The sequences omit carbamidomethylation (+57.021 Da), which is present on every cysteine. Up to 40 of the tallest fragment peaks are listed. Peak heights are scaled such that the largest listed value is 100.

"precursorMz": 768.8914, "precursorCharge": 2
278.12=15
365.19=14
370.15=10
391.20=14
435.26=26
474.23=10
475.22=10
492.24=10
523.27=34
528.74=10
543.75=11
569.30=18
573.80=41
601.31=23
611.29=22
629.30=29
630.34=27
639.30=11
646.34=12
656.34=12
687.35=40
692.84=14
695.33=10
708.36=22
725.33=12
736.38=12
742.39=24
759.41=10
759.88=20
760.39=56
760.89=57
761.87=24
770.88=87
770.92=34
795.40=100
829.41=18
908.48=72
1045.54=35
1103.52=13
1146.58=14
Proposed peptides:
#1 YNLTHLSTGDIFR (confidence 99%)
Elemental formula: C69H105N19O21
Monoisotopic mass: 1535.7732 Da
Precursor error: -3.2 ppm
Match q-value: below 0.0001
Measured neutral mass: 1535.768 Da
Residues the ladder does not order: T8-D10, I11-R13
Annotation: y(3) (435.26), y(6) (708.36), y(7) (795.40), y(8) (908.48), y(9) (1045.54), y(9)(2+) (523.27), y(10) (1146.58), y(10)(2+) (573.80), y(11)(2+) (630.34), y(12)(2+) (687.35), b(2) (278.12), b(3) (391.20), b(4) (492.24), b(5) (629.30), b(6) (742.39), b(7) (829.41), b(4)-H2O (474.23), b(4)-NH3 (475.22), b(5)-H2O (611.29), a(5) (601.31), precursor-H2O(2+) (759.88)

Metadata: The material is from Flavobacterium sp. F52. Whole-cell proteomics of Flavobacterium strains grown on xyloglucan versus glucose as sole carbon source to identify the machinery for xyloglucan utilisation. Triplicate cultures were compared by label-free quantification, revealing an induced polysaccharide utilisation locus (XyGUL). The sample: strain: DSM2064 (UW101); material: whole cells; medium: minimal A medium with glucose. The digesting enzyme was trypsin. Spectra were acquired on Orbitrap Fusion.